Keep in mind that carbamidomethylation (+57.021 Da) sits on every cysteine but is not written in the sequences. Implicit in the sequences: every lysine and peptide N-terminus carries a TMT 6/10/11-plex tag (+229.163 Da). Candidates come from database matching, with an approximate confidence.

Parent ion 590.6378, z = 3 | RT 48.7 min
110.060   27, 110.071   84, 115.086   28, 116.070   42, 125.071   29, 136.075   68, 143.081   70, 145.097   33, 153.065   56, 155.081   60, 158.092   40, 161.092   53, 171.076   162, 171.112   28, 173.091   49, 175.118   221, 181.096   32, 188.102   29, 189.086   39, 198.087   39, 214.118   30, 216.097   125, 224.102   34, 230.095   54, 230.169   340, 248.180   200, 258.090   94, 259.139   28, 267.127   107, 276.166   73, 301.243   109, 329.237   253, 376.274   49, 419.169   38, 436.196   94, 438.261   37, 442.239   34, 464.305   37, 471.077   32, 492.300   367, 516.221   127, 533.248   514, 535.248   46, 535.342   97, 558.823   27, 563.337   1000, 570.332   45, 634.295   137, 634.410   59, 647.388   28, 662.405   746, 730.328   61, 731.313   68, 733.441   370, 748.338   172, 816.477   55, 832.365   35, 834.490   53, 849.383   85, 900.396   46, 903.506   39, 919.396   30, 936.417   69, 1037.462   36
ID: VYAVATSTNTPCTR
Conf.: secure, 99%
Formula: C72[13C]4H125N20[15N]O25S
Mass error: -3.7 ppm
Intensity explained: 87%
Protein: Cleavage and polyadenylation specificity factor subunit 1 (Cpsf1, Q9EPU4)
Residues: 1031-1044
Organism: Mus musculus
Neutral mass: 1768.892 Da
Residues whose order the peaks leave open: none
Peak assignments: 175.118 -> y1; 276.166 -> y2; 436.196 -> y3; 533.248 -> y4; 267.127 -> y4++; 634.295 -> y5; 748.338 -> y6; 849.383 -> y7; 936.417 -> y8; 1037.462 -> y9; 329.237 -> b1; 492.300 -> b2; 563.337 -> b3; 662.405 -> b4; 733.441 -> b5; 834.490 -> b6; 158.092 -> y1-NH3; 259.139 -> y2-NH3; 419.169 -> y3-NH3; 516.221 -> y4-NH3; 730.328 -> y6-H2O; 731.313 -> y6-NH3; 832.365 -> y7-NH3; 919.396 -> y8-NH3; 816.477 -> b6-H2O; 903.506 -> b7-H2O; 301.243 -> a1; 464.305 -> a2; 535.342 -> a3; 634.410 -> a4; 145.097 -> internal AT-CO; 155.081 -> internal AT-H2O; 161.092 -> internal TS-CO; 171.076 -> internal TS-H2O; 171.112 -> internal AV; 173.091 -> internal AT; 188.102 -> internal TN-CO; 189.086 -> internal TS; 198.087 -> internal TN-H2O; 216.097 -> internal TN; 230.095 -> internal PC-CO; 258.090 -> internal PC; 136.075 -> imm(Y); 230.169 -> whole tag

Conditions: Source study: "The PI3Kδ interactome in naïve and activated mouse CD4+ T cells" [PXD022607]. In terms of species, the sample is from Mus musculus. Sample conditions: material: CD4+ T cell blasts; extract: streptavidin affinity purification; mixed: p110δ-AviTag vs control pull-down, unstimulated vs TCR-stimulated. The proteins underwent trypsin digestion. Measured on Q Exactive Plus (HCD).